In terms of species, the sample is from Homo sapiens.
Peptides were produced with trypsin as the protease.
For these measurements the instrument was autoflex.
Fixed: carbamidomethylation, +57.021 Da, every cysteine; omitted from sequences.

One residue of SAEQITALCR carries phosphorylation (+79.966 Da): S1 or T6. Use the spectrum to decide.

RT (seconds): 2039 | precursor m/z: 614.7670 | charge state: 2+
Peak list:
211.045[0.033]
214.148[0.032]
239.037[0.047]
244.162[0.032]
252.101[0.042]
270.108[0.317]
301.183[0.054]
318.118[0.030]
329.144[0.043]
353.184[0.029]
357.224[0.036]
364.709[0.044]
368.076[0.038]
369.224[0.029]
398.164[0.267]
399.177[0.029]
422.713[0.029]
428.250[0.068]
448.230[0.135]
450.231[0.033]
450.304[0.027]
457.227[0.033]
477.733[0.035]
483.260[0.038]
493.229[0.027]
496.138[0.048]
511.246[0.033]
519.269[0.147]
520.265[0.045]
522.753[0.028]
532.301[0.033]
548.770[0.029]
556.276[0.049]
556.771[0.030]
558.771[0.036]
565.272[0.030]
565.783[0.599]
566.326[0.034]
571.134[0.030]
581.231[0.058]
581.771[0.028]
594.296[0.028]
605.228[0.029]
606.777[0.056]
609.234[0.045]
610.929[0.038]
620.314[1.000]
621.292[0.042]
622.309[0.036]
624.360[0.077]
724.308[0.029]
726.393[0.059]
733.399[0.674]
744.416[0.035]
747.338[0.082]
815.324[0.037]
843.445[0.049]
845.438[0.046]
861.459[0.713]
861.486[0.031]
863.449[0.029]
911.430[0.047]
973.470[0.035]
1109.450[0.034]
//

Checked against y5 at 620.314, y6 at 733.399 and y7 at 861.459: S1 fits, no fit for T6. The modification is on S1: S[+79.9663]AEQITALCR.

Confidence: high, 99%
Annotation:
211.045: a2
270.108: b3-H3PO4
318.118: y2-NH3
329.144: int. AEQ
398.164: b4-H3PO4
422.713: y7-NH3++
448.230: y3
496.138: b4
511.246: b5-H3PO4
519.269: y4
522.753: y9-NH3++
565.783: precursor-H3PO4++
581.231: a5
609.234: b5
620.314: y5
733.399: y6
843.445: y7-H2O
861.459: y7
973.470: y8-NH3